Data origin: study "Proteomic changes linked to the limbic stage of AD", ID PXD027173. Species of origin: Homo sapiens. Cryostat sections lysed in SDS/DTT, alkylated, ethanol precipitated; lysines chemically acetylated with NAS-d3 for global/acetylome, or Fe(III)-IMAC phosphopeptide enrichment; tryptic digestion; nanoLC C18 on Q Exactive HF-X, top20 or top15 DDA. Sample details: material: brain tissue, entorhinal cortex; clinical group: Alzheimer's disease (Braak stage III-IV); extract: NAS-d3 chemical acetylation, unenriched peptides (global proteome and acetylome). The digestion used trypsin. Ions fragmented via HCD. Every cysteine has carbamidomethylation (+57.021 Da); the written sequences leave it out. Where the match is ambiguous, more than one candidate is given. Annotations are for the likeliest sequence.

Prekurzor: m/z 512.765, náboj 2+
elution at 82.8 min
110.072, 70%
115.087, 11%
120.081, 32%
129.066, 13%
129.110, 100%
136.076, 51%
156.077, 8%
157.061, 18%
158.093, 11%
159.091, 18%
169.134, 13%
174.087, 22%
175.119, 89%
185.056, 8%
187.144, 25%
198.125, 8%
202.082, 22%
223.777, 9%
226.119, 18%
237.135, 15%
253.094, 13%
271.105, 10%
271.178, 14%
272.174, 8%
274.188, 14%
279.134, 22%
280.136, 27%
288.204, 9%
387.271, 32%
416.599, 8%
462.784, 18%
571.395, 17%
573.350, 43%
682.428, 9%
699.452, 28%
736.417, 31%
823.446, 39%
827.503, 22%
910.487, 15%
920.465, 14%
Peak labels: 175.119 -> y1 +R, 274.188 -> y2 +V, 387.271 -> y3 +L, 573.350 -> y4 +W, 736.417 -> y5 +Y, 823.446 -> y6 +S, 910.487 -> y7 +S, 202.082 -> b2 +NS, 158.093 -> y1-NH3, 185.056 -> b2-NH3, 271.105 -> b3-H2O, 174.087 -> a2, 136.076 -> Y immonium, 159.091 -> W immonium
Likeliest peptide: NSSYWLVR (99%)
Modifications: none
Elemental formula: C47H69N13O13
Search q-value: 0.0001
From protein: Huntingtin (HTT, P42858)
Species: Homo sapiens
Neutral mass: 1023.515 Da
Stretches of unproven order: none